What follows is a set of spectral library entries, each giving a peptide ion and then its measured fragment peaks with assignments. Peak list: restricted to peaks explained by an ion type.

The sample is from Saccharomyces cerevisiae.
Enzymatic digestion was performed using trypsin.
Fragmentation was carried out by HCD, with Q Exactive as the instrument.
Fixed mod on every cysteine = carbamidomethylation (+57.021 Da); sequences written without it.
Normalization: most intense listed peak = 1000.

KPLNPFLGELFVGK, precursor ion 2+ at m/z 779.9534
[120.08,595] imm. F
[129.10,470] y1-H2O
[130.09,125] y1-NH3
[147.11,323] y1
[183.15,253] internal PL-CO
[186.12,336] y2-H2O
[204.13,1000] y2
[209.13,68] b2-NH3
[211.14,99] internal PL
[217.13,72] internal PF-CO
[226.15,234] b2
[245.13,89] internal PF
[261.16,60] internal FL
[300.15,61] internal LGE
[303.20,627] y3
[321.23,388] b3-H2O
[325.19,264] internal PLN
[339.24,138] b3
[436.25,357] b4-NH3
[450.27,231] y4
[453.28,130] b4
[498.78,244] b9^2
[544.28,143] internal PFLGE
[563.35,81] y5
[749.41,143] y7
[810.49,80] b7
[996.55,398] b9
[1106.62,622] y10
[1109.63,386] b10
[1256.69,468] b11
[1333.75,144] y12
[1355.77,144] b12
Probability correct: 0.99

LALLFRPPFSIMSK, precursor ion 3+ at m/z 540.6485
[120.08,266] imm. F
[129.10,282] y1-H2O
[130.09,117] y1-NH3
[147.11,233] y1
[157.13,1000] a2
[185.13,870] b2
[234.14,683] y2
[365.19,301] y3
[605.33,697] y10^2
[661.87,736] y11^2
[718.41,702] y12^2
[753.93,258] y13^2
[906.47,293] y8
Probability correct: 0.99

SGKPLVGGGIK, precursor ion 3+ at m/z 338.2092
[72.08,1000] imm. V
[84.08,492] imm. K-NH3
[86.10,644] imm. L/I
[87.06,75] internal GG-CO
[115.05,52] internal GG
[117.07,33] a2
[129.10,475] y1-H2O
[130.09,185] y1-NH3
[143.12,102] internal GI-CO
[145.06,35] b2
[147.11,358] y1
[171.11,13] internal GI
[172.07,47] internal GGG
[183.15,113] internal PL-CO
[184.15,15] internal PL-CO 13C
[186.12,51] internal GK
[187.62,47] y4^2
[211.14,99] internal PL
[216.13,26] y5^2
[255.14,53] b3-H2O
[260.20,71] y2
[271.14,18] internal VGGG
[273.15,49] b3
[285.15,57] internal GGGI
[317.22,93] y3
[327.20,21] internal LVGG
[356.23,25] y4-H2O
[370.21,36] b4
[370.74,33] y8^2
[374.23,108] y4
[424.25,58] internal PLVGG
[431.26,625] y5
[465.28,55] b5-H2O
[483.29,432] b5
[530.33,84] y6
[582.36,15] b6
[643.41,12] y7
[740.46,39] y8
Probability correct: 0.99

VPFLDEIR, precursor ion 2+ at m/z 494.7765
[70.07,234] imm. P
[72.08,216] imm. V
[84.04,23] imm. E-H2O
[86.10,1000] imm. L/I
[102.06,15] imm. E
[112.09,15] imm. R-NH3
[120.08,278] imm. F
[158.09,18] y1-NH3
[169.13,13] a2
[175.12,110] y1
[197.13,16] b2
[217.13,29] internal PF-CO
[233.16,104] internal FL-CO
[245.13,19] internal PF
[261.16,49] internal FL
[288.20,22] y2
[445.24,53] y7^2
[532.27,23] y4
[645.36,53] y5
[792.41,52] y6
[889.46,20] y7
Probability correct: 0.99

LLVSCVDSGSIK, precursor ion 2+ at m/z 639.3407
[129.10,129] y1-H2O
[130.09,69] y1-NH3
[133.04,27] imm. C(cam)
[147.11,143] y1
[159.11,40] internal VS-CO
[173.13,76] internal SI-CO
[183.11,23] internal SI-H2O
[185.16,293] internal LV-CO
[187.11,71] internal VS
[199.18,1000] a2
[201.12,62] internal SI
[213.16,104] internal LV
[227.17,945] b2
[232.11,22] internal CV-CO
[248.07,50] internal SC
[260.10,25] internal CV
[260.20,29] y2
[326.24,45] b3
[329.13,20] internal VSC-H2O
[347.14,26] internal VSC
[347.23,55] y3
[404.25,66] y4
[433.20,26] y8^2
[491.28,221] y5
[606.31,215] y6
[705.37,171] y7
[865.41,178] y8
[934.42,48] y9-H2O
[952.43,533] y9
[1033.49,27] y10-H2O
[1051.50,379] y10
[1164.60,17] y11
Probability correct: 0.99

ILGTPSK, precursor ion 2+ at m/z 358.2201
[60.04,12] imm. S
[70.07,102] imm. P
[74.06,29] imm. T
[84.08,141] imm. K-NH3
[86.10,1000] imm. L/I
[129.10,183] y1-H2O
[130.09,118] y1-NH3
[147.11,217] y1
[199.18,223] a2
[216.13,12] y2-H2O
[227.18,41] b2
[234.14,28] y2
[313.19,23] y3-H2O
[331.20,137] y3
[432.25,12] y4
[471.26,60] y5-H2O
[489.27,70] y5
[584.34,12] y6-H2O
[602.35,43] y6
Probability correct: 0.99